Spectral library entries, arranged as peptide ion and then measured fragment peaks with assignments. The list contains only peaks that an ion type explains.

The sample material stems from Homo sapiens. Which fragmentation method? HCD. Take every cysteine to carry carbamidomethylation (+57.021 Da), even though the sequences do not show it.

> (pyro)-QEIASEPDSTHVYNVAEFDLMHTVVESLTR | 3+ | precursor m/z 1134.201
326.172/16 (a3+)
354.166/58 (b3+)
425.204/66 (b4+)
476.285/24 (y4+)
494.224/20 (b5-H2O+)
512.286/15 (y9-H2O++)
521.288/32 (y9++)
605.327/17 (y5+)
623.268/18 (b6-H2O+)
637.291/15 (int PDSTHV)
704.393/31 (y6+)
774.398/16 (y13++)
803.460/46 (y7+)
874.441/14 (y15++)
904.511/72 (y8+)
1041.570/74 (y9+)
1062.533/26 (y18++)
1128.207/53 (precursor-H2O+++)
1172.611/42 (y10+)
1178.497/15 (b11+)
1180.591/25 (y20++)
1274.645/17 (y22++)
1277.570/25 (b12+)
1285.693/21 (y11+)
1371.666/14 (y24-H2O++)
1380.671/100 (y24++)
1400.719/23 (y12+)
1488.700/18 (y26++)
1547.780/18 (y13+)
1653.742/15 (b15+)
1747.871/22 (y15+)
Assignment confidence: 99%

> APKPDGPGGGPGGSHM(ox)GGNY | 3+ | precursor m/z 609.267
136.075/100 (immonium Y)
141.102/11 (a2+)
169.096/14 (b2+)
182.080/31 (y1+)
226.154/21 (int PK)
297.191/11 (b3+)
389.197/7 (b9++)
417.709/13 (b10++)
496.696/35 (y10++)
509.267/8 (b5+)
566.292/16 (b6+)
720.365/9 (b8+)
765.305/7 (y17++)
777.384/16 (b9+)
822.862/21 (b19++)
834.405/54 (b10+)
895.334/16 (y9+)
992.382/13 (y10+)
Assignment confidence: 99%